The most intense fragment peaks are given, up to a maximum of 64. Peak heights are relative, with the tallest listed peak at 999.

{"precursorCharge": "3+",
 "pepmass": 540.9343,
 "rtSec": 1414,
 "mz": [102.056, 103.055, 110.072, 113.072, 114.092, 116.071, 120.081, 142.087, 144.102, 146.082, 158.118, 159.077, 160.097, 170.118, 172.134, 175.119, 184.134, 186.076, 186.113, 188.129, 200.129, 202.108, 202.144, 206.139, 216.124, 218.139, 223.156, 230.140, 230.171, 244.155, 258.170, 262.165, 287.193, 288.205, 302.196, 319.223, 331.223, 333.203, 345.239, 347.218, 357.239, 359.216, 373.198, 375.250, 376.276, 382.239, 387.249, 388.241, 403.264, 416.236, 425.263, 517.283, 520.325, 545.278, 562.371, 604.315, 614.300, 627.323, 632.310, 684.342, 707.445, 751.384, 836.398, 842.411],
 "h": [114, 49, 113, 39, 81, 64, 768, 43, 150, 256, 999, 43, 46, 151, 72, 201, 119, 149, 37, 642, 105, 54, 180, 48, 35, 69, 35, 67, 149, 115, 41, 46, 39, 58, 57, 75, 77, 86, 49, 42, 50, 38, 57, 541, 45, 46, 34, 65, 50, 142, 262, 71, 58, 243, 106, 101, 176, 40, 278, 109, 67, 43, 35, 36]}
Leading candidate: (tmt)-GEESFGTGSDHIR - secure, 99%
PTMs: a TMT 6/10/11-plex tag on the N-terminus | Elemental formula: C65[13C]4H106N19[15N]O25 | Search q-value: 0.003 | Neutral mass: 1619.781 Da | Cleavage: one end was not made by the enzyme | Order not shown by the fragments: S9-D10
Annotation: 175.119 y1; 288.205 y2; 425.263 y3; 627.323 y5; 684.342 y6; 842.411 y8; 287.193 b1; 416.236 b2; 545.278 b3; 632.310 b4; 836.398 b6; 614.300 b4-H2O; 388.241 a2; 517.283 a3; 604.315 a4; 102.056 Imm-E; 110.072 Imm-H; 120.081 Imm-F; 230.171 tag ion

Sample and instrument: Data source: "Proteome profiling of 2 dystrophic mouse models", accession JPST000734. The biological material was derived from Mus musculus. The sample: strain: C57BL/6 background; material: tibialis anterior muscle; health: mixed: healthy and Duchenne muscular dystrophy models; time: 16 weeks of age; multiplexed genotypes: wild type, mdx, mdx52 (3 mice each); fraction: IEF fraction 52. The proteins had been digested by trypsin. The measurements used Q Exactive as the mass spectrometer and HCD for fragmentation.